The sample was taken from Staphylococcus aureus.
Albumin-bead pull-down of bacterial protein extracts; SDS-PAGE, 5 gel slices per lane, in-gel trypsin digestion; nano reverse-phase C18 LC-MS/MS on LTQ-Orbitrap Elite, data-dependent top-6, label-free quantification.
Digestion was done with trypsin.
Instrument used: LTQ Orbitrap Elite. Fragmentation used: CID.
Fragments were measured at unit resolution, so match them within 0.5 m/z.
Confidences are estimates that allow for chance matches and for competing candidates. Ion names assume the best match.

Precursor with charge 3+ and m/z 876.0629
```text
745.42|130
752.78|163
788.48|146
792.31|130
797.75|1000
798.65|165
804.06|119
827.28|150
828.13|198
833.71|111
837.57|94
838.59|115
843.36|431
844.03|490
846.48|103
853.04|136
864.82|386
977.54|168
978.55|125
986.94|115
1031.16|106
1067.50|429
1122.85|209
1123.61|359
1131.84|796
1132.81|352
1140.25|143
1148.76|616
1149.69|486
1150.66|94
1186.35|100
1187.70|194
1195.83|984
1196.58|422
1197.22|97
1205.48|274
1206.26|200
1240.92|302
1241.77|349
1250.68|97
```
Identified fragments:
745.42: y13(2+)
788.48: y7
843.36: y21(3+)
977.54: b16(2+)
986.94: y17(2+)
1131.84: y19(2+)
1148.76: b19(2+)
1195.83: y20(2+)
1205.48: b20(2+)
1240.92: b21(2+)
1250.68: b10
Call: VHKEC[+57.0215]C[+71.0371]HGDLLEC[+57.0215]ADDRADLAK - 60%; else other - 40%